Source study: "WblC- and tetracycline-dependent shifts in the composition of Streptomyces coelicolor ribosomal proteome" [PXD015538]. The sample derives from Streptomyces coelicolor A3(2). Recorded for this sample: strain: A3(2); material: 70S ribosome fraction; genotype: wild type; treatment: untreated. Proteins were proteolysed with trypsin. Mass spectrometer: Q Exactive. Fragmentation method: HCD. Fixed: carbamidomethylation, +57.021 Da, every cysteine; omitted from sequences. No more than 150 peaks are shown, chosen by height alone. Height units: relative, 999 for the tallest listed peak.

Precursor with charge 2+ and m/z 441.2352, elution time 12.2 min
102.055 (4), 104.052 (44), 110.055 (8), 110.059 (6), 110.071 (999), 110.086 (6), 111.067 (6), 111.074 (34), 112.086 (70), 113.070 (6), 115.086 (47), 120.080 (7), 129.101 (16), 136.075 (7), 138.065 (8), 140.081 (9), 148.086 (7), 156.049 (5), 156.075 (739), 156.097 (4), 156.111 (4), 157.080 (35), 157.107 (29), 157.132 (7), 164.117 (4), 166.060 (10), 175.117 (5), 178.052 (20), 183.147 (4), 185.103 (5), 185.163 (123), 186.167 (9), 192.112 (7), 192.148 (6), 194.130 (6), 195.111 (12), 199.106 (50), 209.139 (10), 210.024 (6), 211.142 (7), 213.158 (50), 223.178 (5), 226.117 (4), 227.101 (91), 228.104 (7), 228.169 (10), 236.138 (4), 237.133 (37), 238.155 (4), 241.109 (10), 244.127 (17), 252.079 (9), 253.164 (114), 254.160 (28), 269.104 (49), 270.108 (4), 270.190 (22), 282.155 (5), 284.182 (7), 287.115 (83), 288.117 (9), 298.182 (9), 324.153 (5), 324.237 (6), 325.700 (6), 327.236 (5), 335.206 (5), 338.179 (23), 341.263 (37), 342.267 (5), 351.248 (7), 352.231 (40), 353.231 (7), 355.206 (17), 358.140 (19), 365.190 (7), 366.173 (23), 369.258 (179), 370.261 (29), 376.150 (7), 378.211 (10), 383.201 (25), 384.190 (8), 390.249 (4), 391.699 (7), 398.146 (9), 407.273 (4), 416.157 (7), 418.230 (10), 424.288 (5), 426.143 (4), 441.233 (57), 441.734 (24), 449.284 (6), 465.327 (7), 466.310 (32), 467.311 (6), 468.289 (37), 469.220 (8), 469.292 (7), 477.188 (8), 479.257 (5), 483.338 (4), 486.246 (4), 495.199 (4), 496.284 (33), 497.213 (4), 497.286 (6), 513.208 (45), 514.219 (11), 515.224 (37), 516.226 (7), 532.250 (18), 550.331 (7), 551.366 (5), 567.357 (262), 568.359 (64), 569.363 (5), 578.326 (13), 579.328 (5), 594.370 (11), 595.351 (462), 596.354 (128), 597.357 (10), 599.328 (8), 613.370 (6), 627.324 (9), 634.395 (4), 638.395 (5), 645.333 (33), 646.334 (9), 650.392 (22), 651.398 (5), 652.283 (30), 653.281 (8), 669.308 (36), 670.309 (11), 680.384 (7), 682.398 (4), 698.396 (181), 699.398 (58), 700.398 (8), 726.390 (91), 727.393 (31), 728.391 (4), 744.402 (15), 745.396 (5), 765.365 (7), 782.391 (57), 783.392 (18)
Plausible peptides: {"VLRPEMH": 0.99}
PTMs: none; Theoretical neutral mass: 880.4589 Da; Share of listed intensity explained: 83%; Taxon: Streptomyces coelicolor; Precursor neutral mass: 880.456 Da; Order taken from the database: none
Fragment annotation:
102.055 imm(E)
104.052 imm(M)
110.071 imm(H)
111.074 imm(H) 13C
112.086 imm(R-NH3)
138.065 y1-H2O
156.075 y1
157.080 y1 13C
185.163 a2
186.167 a2 13C
199.106 PE-CO internal
213.158 b2
227.101 PE internal
228.104 PE internal 13C
254.160 RP internal
269.104 y2-H2O
270.108 y2-H2O 13C
270.190 LR internal
287.115 y2
288.117 y2 13C
298.182 b5²⁺
341.263 a3
342.267 a3 13C
351.248 b3-H2O
352.231 b3-NH3
353.231 b3-NH3 13C
358.140 PEM internal
365.190 RPE-H2O internal
369.258 b3
370.261 b3 13C
383.201 RPE internal
391.699 y6²⁺
398.146 y3-H2O
416.157 y3
441.233 parent²⁺
441.734 parent²⁺ 13C
449.284 b4-NH3
466.310 b4
467.311 b4 13C
495.199 y4-H2O
496.284 LRPE internal
497.286 LRPE internal 13C
513.208 y4
567.357 a5
568.359 a5 13C
569.363 a5 13C2
578.326 b5-NH3
579.328 b5-NH3 13C
595.351 b5
596.354 b5 13C
597.357 b5 13C2
652.283 y5-NH3
653.281 y5-NH3 13C
669.308 y5
670.309 y5 13C
698.396 a6
699.398 a6 13C
700.398 a6 13C2
726.390 b6
727.393 b6 13C
728.391 b6 13C2
765.365 y6-NH3
782.391 y6
783.392 y6 13C